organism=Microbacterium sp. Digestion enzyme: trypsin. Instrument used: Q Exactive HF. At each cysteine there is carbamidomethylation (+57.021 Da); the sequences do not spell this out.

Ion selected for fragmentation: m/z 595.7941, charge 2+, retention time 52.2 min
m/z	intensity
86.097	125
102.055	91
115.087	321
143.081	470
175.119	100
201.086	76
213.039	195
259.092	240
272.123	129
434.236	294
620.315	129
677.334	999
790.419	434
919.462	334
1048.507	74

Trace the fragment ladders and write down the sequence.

Given a precursor m/z of 595.7941 and a charge of 2+, the neutral mass equals 1189.574 Da.

y ions read from the C-terminal end; the starting point is water plus a proton (19.018):
y1 175.119: +156.101 = R
y? 434.236: +259.117 = possibly C(+57.02) + V, or K + M, or M + Q (order not shown)
y? 620.315: +186.079 = W
y? 677.334: +57.019 = G
y? 790.419: +113.085 = L/I
y? 919.462: +129.043 = E
y? 1048.507: +129.045 = E
Final y -> MH+: 142.07 = possibly A + A

Starting from a proton (1.007), the b series reads from the N-terminus:
b2 143.081: +142.074 = possibly A + A
b3 272.123: +129.042 = E

These steps get as far as (142.074 Da)EELGW(259.117 Da)R, leaving the gaps open. L is written for L/I.

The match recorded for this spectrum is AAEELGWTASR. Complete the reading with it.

AA accounts for the 142.074 gap (calc. 142.074).
TAS accounts for the 259.117 gap (calc. 259.117).
The peptide's calculated mass is 1189.573 Da.

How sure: 0.99
Annotated peaks:
- imm(L/I), 86.097
- imm(E), 102.055
- a2+, 115.087
- b2+, 143.081
- y1+, 175.119
- AE internal, 201.086
- EE internal, 259.092
- b3+, 272.123
- y4+, 434.236
- y5+, 620.315
- y6+, 677.334
- y7+, 790.419
- y8+, 919.462
- y9+, 1048.507